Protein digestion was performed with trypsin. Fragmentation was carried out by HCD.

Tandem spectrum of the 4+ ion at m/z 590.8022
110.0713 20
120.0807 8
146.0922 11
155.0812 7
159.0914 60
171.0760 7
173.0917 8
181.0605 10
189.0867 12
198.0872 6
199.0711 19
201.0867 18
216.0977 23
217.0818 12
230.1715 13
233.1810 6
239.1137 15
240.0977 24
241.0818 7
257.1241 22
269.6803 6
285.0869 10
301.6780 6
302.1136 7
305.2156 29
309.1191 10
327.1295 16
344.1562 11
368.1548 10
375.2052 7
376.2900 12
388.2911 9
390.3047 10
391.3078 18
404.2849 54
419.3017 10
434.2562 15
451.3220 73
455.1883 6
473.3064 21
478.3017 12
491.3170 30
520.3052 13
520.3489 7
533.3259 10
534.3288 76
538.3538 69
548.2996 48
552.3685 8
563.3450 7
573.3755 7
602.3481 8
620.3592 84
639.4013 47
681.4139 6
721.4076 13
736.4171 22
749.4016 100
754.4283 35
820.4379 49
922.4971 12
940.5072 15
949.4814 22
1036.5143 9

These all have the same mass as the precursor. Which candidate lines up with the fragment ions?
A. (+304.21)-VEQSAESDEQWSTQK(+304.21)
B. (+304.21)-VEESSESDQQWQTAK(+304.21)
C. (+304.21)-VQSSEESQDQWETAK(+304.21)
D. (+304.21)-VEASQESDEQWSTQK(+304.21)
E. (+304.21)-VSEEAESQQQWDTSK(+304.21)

E
In terms of matched b and y ions, the counts are 3 for A, 4 for B, 2 for C, 3 for D and 13 for E.

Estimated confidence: very strong
Assignments:
| m/z | ion |
|---|---|
| 451.3220 | y1 |
| 538.3538 | y2 |
| 269.6803 | y2++ |
| 639.4013 | y3 |
| 754.4283 | y4 |
| 940.5072 | y5 |
| 404.2849 | b1 |
| 491.3170 | b2 |
| 620.3592 | b3 |
| 749.4016 | b4 |
| 820.4379 | b5 |
| 949.4814 | b6 |
| 1036.5143 | b7 |
| 736.4171 | y4-H2O |
| 922.4971 | y5-H2O |
| 473.3064 | b2-H2O |
| 602.3481 | b3-H2O |
| 376.2900 | a1 |
| 721.4076 | a4 |
| 171.0760 | int. TS-H2O |
| 173.0917 | int. EA-CO |
| 189.0867 | int. TS |
| 198.0872 | int. SQ-H2O |
| 199.0711 | int. SE-H2O |
| 201.0867 | int. EA |
| 216.0977 | int. SQ |
| 217.0818 | int. SE |
| 257.1241 | int. QQ |
| 302.1136 | int. WD |
| 344.1562 | int. SQQ |
| 159.0914 | W immonium |
| 305.2156 | whole tag |